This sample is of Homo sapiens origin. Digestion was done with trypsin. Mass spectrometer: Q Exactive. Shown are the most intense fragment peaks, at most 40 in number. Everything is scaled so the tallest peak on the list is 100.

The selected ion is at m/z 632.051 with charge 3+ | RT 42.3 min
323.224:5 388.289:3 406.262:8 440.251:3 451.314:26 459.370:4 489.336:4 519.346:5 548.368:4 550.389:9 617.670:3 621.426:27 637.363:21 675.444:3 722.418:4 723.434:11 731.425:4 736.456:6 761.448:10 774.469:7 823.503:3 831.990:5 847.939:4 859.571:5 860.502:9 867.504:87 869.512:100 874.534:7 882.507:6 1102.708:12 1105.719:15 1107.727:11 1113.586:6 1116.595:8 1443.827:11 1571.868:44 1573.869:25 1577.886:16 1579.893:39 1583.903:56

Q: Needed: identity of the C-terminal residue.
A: K (lysine).

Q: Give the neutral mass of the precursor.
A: Neutral mass = 3 × (m/z − 1.00728) = 1893.131 Da.

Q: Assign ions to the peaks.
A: y2 +VK(tmtpro) (550.39), y3 +A (621.43), y4 +D (736.46), b1 +(tmtpro)-T (406.26), b2 +I (519.35), b4 +NQ (761.45), b5 +I (874.53), b8 2+ +RQD (637.36), b10 +AV (1443.83), b10 2+ (722.42)

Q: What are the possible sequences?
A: (tmtpro)-TINQIRQDAVK(tmtpro)
Certainty: 99%

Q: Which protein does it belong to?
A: Eukaryotic translation initiation factor 4 gamma 2 (EIF4G2, P78344), residues 322 to 332.